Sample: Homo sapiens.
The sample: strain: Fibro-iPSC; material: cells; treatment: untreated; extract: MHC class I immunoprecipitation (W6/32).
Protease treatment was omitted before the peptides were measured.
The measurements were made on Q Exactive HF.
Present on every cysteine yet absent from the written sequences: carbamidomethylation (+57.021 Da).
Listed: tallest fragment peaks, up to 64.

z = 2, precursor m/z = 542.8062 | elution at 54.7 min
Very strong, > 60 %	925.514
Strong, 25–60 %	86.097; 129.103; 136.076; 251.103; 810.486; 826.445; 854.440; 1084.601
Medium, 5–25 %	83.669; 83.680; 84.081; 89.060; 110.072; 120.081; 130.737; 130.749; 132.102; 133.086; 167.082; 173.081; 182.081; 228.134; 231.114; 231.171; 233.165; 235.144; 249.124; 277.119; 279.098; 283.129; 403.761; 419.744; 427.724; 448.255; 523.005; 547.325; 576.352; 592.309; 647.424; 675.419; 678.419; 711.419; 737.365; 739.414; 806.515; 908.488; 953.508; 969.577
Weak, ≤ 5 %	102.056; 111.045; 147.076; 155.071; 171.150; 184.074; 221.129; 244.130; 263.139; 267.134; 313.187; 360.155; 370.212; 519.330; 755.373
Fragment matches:
132.102	y1 +L
231.171	y2 +V
678.419	y6
806.515	y7 +K
403.761	y7^2+
969.577	y8 +Y
279.098	b2 +DY
592.309	b5 +KGK
755.373	b6 +Y
854.440	b7 +V
427.724	b7^2+
953.508	b8 +V
737.365	b6-H2O
251.103	a2
826.445	a7
925.514	a8
1084.601	p
448.255	internal-GKYV
84.081	imm K-NH3
86.097	imm L/I
136.076	imm Y
Likeliest peptide: DYKGKYVVL
Reliability: very high
Formula: C52H81N11O14 | Calculated mass: 1083.5964 Da | Share of listed intensity explained: 54% | Source protein: Peroxiredoxin-2 (PRDX2, P32119) | Species: Homo sapiens